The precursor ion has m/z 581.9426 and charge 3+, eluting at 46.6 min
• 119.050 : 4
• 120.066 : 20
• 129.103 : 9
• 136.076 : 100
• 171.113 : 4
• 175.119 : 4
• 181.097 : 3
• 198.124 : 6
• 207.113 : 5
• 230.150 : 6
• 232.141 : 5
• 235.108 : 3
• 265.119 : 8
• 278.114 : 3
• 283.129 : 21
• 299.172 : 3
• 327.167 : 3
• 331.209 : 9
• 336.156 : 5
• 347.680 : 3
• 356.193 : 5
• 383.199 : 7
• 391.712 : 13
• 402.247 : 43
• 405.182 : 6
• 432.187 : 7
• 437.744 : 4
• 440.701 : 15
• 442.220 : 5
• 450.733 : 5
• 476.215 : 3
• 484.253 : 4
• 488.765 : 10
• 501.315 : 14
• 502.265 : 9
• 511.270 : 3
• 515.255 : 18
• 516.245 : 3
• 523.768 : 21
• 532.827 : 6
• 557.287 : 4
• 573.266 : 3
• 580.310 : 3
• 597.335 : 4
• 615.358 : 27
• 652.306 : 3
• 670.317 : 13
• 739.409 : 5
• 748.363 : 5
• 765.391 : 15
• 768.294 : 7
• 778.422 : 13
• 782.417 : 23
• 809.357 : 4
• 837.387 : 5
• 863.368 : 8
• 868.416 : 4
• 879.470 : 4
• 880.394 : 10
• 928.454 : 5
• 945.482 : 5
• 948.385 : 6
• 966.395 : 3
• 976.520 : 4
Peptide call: TKS(ph)QGGEPTYNVAVGR (prob. 0.95) or T(ph)KSQGGEPTYNVAVGR (prob. 0.05)
Modifications: phosphorylation on S3 | Chemical formula: C70H115N22O28P | Calculated monoisotopic mass: 1742.7989 Da | Precursor mass error: +4.1 ppm | Bond coverage: 10 of 15 | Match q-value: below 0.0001 | Protein match: Profilin-2 (PFN2, P35080) | Precursor neutral mass: 1742.806 Da
Peak labels (top candidate):
immonium Y 136.076
y4 402.247
y6 615.358
y5 501.315
y7 778.422
b7-H3PO4 670.317
y9²⁺ 488.765
y3 331.209
TY internal 265.119
b7 768.294
b9-H2O 948.385
b2 230.150
y2 232.141
y8 879.470
b9-H3PO4 868.416
b5-H3PO4 484.253
y1 175.119
VA internal 171.113
y9 976.520
b11-H3PO4²⁺ 573.266
YN internal 278.114
b10-H3PO4²⁺ 516.245
b9 966.395
PTYN internal 476.215
b3-H3PO4 299.172

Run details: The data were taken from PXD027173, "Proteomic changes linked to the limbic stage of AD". Source species: Homo sapiens. Cryostat sections lysed in SDS/DTT, alkylated, ethanol precipitated; lysines chemically acetylated with NAS-d3 for global/acetylome, or Fe(III)-IMAC phosphopeptide enrichment; tryptic digestion; nanoLC C18 on Q Exactive HF-X, top20 or top15 DDA. Sample details: material: brain tissue, entorhinal cortex; clinical group: Alzheimer's disease (Braak stage III-IV); extract: Fe(III)-IMAC phosphopeptide enrichment. The digesting enzyme was trypsin. Fragmented by HCD.